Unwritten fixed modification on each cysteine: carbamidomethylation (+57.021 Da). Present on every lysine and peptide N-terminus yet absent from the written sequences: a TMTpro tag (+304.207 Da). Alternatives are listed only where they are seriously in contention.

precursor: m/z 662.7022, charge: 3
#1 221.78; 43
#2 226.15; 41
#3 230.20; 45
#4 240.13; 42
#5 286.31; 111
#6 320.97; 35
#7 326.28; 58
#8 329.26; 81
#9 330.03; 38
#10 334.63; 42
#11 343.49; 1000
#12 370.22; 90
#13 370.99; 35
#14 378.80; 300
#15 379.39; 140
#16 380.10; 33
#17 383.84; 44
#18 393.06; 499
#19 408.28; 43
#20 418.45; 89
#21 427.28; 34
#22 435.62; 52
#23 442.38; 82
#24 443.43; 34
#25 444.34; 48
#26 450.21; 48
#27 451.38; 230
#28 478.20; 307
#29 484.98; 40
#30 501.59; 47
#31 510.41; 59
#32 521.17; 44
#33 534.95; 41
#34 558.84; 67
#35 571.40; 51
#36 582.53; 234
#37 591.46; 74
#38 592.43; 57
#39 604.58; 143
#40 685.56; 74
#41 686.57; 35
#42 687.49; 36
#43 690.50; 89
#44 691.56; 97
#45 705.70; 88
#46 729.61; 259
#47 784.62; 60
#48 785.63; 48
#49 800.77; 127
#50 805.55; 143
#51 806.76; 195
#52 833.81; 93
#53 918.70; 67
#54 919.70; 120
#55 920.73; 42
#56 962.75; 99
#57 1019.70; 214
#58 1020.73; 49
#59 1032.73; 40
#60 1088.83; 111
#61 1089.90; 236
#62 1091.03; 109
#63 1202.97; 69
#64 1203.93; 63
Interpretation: HEN[Deamidated]VIGLLDVFTPAR - 85%
Calculated mass: 1985.0907 Da | Bond coverage: 10 of 14 | From protein: Mitogen-activated protein kinase 14 (Mapk14, P47811) | Protein positions: 80-94 | Species: Mus musculus | Stretches of unproven order: N3-V4, V10-F11, P13-R15
Explained peaks: 343.49: y(3), 393.06: b(4)^2, 478.20: b(6)^2, 582.53: b(8)-H2O^2, 805.55: y(7), 286.31: b(2)^2, 1088.83: y(10), 690.50: y(6), 442.38: b(1), 918.70: y(8), 326.28: y(3)-NH3, 571.40: b(2), 444.34: y(4), 221.78: b(1)^2, 534.95: b(7)^2, 443.43: b(1) isotope

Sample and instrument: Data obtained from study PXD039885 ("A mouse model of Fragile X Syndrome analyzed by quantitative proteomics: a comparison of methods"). The sample analysed here came from Mus musculus. The study compares seven quantitative proteomics strategies (label-free DDA, BoxCar, DIA, and several TMTpro methods including MS2, SPS-MS3, real-time search and complementary ion quantification) on cerebellum from wild type and Fmr1 knockout mice, a model of Fragile X Syndrome. Four biological replicates per genotype, each pooled from three mice, were prepared. In TMT runs all samples of both genotypes are multiplexed in one run. Experimental condition: material: cerebellum; tmt mix: wild type and Fmr1 knockout. The enzyme used for digestion was trypsin. Fragmentation: HCD; instrument: Orbitrap Eclipse. Fragment m/z values are accurate only to about 0.5.